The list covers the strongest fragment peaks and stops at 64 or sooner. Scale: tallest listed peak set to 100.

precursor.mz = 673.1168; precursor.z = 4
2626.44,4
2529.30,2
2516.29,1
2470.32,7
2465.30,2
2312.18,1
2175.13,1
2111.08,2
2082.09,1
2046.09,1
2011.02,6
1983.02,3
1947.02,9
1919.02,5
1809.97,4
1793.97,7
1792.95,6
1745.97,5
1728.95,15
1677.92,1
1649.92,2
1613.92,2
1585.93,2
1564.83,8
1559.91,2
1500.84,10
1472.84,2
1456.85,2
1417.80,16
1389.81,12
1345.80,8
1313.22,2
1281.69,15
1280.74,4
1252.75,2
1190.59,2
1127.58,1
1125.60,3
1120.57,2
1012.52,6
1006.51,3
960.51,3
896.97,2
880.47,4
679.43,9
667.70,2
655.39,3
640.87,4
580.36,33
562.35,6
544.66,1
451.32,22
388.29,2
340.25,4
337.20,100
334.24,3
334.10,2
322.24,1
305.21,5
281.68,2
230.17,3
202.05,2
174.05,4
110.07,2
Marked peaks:
m/z 451.32: y_1 +K[TMTpro]
m/z 580.36: y_2 +E
m/z 679.43: y_3 +V
m/z 1012.52: y_5 +DW[Dioxidation]
m/z 1125.60: y_6 +I
m/z 1280.74: b_5
m/z 640.87: b_5^2
m/z 1417.80: b_6 +H
m/z 1564.83: b_7 +M[Oxidation]
m/z 1677.92: b_8 +I
m/z 1792.95: b_9 +D
m/z 2011.02: b_10 +W[Dioxidation]
m/z 562.35: y_2-H2O
m/z 281.68: y_2-H2O^2
m/z 880.47: y_4-NH3
m/z 1500.84: b_7-CH4SO
m/z 1613.92: b_8-CH4SO
m/z 1728.95: b_9-CH4SO
m/z 1947.02: b_10-CH4SO
m/z 2046.09: b_11-CH4SO
m/z 2175.13: b_12-CH4SO
m/z 1252.75: a_5
m/z 1389.81: a_6
m/z 1649.92: a_8
m/z 1983.02: a_10
m/z 110.07: imm H
m/z 305.21: intact tag
Proposed peptide: [TMTpro]-RK[TMTpro]EEEHM[Oxidation]IDW[Dioxidation]VEK[TMTpro] - 0.90
Modified residues: a TMTpro tag on the N-terminus, a TMTpro tag on K2, oxidation on M7, dioxidation on W10 and a TMTpro tag on K13 | Chemical formula: C99[13C]21H192N24[15N]6O36S | Cleavages seen: 8 of 12 | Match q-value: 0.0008 | Protein: ATP synthase peripheral stalk subunit b, mitochondrial (Atp5pb, Q9CQQ7) | Species: Mus musculus | Observed mass: 2688.438 Da | Order not fixed by the main ion series: R1-E5

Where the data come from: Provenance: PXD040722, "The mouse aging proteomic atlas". The sample was taken from Mus musculus. Sample conditions: strain: C57BL/6J; genotype: wild type; mixed in run: ages 6, 15, 24 and 30 months. Proteins were digested with trypsin. Instrument = Orbitrap Fusion Lumos.